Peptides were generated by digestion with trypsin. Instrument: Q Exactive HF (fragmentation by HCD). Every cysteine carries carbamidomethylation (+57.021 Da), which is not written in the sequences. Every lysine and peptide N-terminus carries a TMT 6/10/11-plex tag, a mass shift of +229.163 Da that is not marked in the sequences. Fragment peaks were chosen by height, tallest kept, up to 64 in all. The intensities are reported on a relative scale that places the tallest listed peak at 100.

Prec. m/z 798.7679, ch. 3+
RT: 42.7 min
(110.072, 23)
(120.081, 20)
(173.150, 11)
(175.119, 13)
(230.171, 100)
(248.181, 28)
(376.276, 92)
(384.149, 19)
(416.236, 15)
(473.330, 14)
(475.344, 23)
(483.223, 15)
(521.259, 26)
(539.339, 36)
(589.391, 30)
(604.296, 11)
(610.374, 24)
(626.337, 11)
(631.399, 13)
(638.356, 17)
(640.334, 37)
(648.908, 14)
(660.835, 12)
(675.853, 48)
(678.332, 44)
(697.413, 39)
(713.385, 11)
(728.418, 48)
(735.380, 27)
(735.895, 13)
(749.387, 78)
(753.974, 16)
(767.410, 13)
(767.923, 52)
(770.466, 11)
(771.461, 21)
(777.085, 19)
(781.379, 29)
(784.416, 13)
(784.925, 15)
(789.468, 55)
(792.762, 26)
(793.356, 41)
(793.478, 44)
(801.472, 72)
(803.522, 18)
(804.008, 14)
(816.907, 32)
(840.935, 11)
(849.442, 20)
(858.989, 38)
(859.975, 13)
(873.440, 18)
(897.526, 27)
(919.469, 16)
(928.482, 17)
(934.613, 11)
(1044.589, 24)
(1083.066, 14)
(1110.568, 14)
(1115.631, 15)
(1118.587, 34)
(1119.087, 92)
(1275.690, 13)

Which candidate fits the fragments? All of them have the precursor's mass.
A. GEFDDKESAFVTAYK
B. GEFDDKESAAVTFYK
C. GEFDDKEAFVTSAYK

C; GEFDDKEAFVTSAYK. Tally of matched b and y ions: 11 for A, 10 for B and 17 for C.

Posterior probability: 99%
Interpreted peaks:
  376.28 y(1) +K
  539.34 y(2) +Y
  610.37 y(3) +A
  697.41 y(4) +S
  897.53 y(6) +VT
  1044.59 y(7) +F
  1115.63 y(8) +A
  801.47 y(10)^2 +KE
  858.99 y(11)^2 +D
  416.24 b(2) +GE
  678.33 b(4) +FD
  793.36 b(5) +D
  640.33 b(7)^2 +KE
  675.85 b(8)^2 +A
  749.39 b(9)^2 +F
  849.44 b(11)^2 +VT
  928.48 b(13)^2 +SA
  840.94 b(11)-17^2
  919.47 b(13)-18^2
  792.76 prec-18^3
  120.08 F immonium
  230.17 intact tag